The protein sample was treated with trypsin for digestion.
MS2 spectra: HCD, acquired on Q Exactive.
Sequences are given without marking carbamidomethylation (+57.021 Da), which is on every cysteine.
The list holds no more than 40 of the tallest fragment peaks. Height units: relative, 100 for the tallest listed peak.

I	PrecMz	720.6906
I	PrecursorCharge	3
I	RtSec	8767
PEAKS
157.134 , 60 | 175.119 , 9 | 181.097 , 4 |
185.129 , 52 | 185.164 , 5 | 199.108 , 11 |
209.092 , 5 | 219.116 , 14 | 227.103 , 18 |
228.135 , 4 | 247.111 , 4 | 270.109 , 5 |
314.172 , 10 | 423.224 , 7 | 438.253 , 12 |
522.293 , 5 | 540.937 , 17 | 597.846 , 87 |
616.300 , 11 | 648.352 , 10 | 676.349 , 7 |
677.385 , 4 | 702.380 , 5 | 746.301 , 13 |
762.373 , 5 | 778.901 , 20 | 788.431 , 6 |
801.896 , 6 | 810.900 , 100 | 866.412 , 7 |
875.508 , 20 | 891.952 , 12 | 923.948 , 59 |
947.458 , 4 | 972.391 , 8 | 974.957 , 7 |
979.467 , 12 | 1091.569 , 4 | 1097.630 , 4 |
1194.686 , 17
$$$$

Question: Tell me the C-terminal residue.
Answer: Lysine, K.

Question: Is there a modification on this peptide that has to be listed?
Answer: Yes, it carries oxidation on M9.

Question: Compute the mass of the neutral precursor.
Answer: From (m/z − 1.00728) × 3 we get 2159.050 Da.

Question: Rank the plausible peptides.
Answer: ALEPEPGDM[+15.9949]LTDPQKVFEK
Estimated confidence: 99%

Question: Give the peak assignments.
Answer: 157.13 -> a2, 185.13 -> b2, 199.11 -> int(EP-CO), 209.09 -> int(EP-H2O), 227.10 -> int(EP), 270.11 -> int(PGD), 314.17 -> b3, 423.22 -> y3, 438.25 -> y7++, 522.29 -> y4, 616.30 -> y16+++, 676.35 -> y11++, 762.37 -> y13++, 778.90 -> y14-CH4SO++, 801.90 -> y14-H2O++, 810.90 -> y14++, 866.41 -> y15-H2O++, 891.95 -> y16-CH4SO++, 923.95 -> y16++, 979.47 -> y17-H2O++, 1091.57 -> y9